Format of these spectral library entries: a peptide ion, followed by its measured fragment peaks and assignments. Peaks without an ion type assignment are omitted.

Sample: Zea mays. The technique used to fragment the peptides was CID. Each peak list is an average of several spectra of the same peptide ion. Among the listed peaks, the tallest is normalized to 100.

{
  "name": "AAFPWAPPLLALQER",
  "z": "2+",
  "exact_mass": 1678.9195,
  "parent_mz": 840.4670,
  "data": [[256.139, 6, "internal-PW-CO"], [284.133, 10, "internal-PW"], [290.145, 5, "b3"], [387.197, 5, "b4"], [431.202, 3, "internal-FPW"], [432.212, 4, "y3"], [518.802, 26, "y9²⁺"], [545.284, 8, "a5"], [546.280, 3, "a5+i"], [573.274, 12, "b5"], [616.317, 23, "a6"], [644.310, 64, "b6"], [647.359, 3, "y11²⁺"], [662.356, 2, "internal-PWAPPL"], [695.886, 67, "y12²⁺"], [729.418, 4, "y6"], [741.362, 4, "b7"], [769.418, 20, "y13²⁺"], [939.551, 9, "y8"], [1036.601, 100, "y9"], [1107.639, 18, "y10"], [1293.717, 5, "y11"], [1390.769, 4, "y12"]]
}
How sure: almost certain

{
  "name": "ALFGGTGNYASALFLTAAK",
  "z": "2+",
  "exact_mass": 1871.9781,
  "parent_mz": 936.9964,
  "data": [[289.182, 15, "y3"], [332.191, 14, "b3"], [389.211, 14, "b4"], [390.228, 41, "y4"], [418.237, 13, "a5"], [446.232, 14, "b5"], [503.310, 36, "y5"], [519.284, 18, "a6"], [529.269, 16, "b6-H2O"], [547.279, 28, "b6"], [586.289, 13, "b7-H2O"], [604.300, 15, "b7"], [650.378, 56, "y6"], [690.344, 6, "a8"], [700.332, 10, "b8-H2O"], [701.318, 16, "b8-NH3"], [718.342, 27, "b8"], [742.879, 12, "y15²⁺"], [762.386, 12, "y16-H2O²⁺"], [762.885, 13, "y16-H2O²⁺+i"], [763.461, 35, "y7"], [771.391, 33, "y16²⁺"], [834.497, 38, "y8"], [835.919, 16, "y17-H2O²⁺"], [836.416, 28, "y17-NH3²⁺"], [844.924, 100, "y17²⁺"], [853.408, 10, "a9"], [863.393, 13, "b9-H2O"], [864.382, 18, "b9-NH3"], [881.402, 35, "b9"], [901.465, 13, "y18²⁺"], [921.528, 81, "y9"], [927.979, 40, "p-H2O²⁺"], [928.478, 61, "p-NH3²⁺"], [952.438, 17, "b10"], [992.564, 92, "y10"], [1110.506, 8, "b12"], [1155.625, 37, "y11"], [1223.591, 8, "b13"], [1269.668, 16, "y12"], [1326.689, 27, "y13"], [1427.737, 9, "y14"], [1541.779, 9, "y16"]]
}
How sure: almost certain

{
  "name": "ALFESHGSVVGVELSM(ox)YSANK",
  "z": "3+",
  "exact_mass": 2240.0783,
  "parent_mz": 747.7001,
  "data": [[235.074, 23, "internal-SM(ox)"], [385.209, 19, "internal-VGVE"], [399.216, 14, "internal-GVEL"], [402.196, 10, "y4-NH3"], [419.216, 36, "y4"], [514.255, 13, "b10²⁺"], [542.763, 41, "b11²⁺"], [582.273, 33, "y5"], [592.301, 12, "b12²⁺"], [598.779, 8, "y11-H2O²⁺"], [599.274, 37, "y11-NH3²⁺"], [656.819, 21, "b13²⁺"], [657.320, 54, "y12²⁺"], [685.318, 14, "b6"], [698.340, 23, "y13-NH3²⁺"], [729.314, 21, "y6"], [752.340, 22, "y7-CH4SO"], [798.321, 10, "y7-H2O"], [816.344, 95, "y7"], [829.370, 30, "b8"], [910.431, 27, "b9-H2O"], [928.444, 46, "b9"], [929.432, 100, "y8"], [994.475, 15, "y9-CH4SO"], [1027.507, 35, "b10"], [1028.513, 35, "b10+i"], [1040.454, 8, "y9-H2O"], [1058.470, 31, "y9"], [1084.526, 48, "b11"], [1157.529, 11, "y10"], [1183.593, 20, "b12"], [1184.606, 20, "b12+i"], [1214.556, 17, "y11"], [1312.627, 14, "b13"]]
}
How sure: almost certain